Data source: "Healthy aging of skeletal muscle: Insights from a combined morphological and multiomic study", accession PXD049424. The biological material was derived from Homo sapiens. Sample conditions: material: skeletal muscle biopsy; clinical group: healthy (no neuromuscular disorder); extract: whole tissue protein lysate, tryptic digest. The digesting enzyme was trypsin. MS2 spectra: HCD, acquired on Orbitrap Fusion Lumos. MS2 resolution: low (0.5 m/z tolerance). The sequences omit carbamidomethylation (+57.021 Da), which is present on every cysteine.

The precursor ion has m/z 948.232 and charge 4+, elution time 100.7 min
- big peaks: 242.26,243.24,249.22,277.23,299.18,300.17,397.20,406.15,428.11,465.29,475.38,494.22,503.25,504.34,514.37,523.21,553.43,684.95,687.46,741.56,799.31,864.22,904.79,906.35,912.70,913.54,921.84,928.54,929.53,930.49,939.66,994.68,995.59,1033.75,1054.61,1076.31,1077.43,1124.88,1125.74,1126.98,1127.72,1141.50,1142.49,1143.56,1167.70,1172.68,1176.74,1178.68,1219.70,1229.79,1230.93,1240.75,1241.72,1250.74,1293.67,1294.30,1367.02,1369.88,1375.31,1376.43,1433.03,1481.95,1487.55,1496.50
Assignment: IQSTAEGIQLYSFVTYYVEDLKVNWSHN[+0.9840]GSAIR [low] or IQSTAEGIQLYSFVTYYVEDLKVN[+0.9840]WSHNGSAIR [very low]
The peaks do not settle the modification site.
Precursor neutral mass: 3788.899 Da
Fragment ions (top candidate):
y23 2+ 1375.31
b2 242.26
y19 2+ 1126.98
y16 2+ 913.54
y20 2+ 1176.74
y18 2+ 1076.31
b9 928.54
y22 2+ 1293.67
y5 503.25
b7 687.46
y15 2+ 864.22
y4-H2O 428.11
y12 1369.88
y20-H2O 2+ 1167.70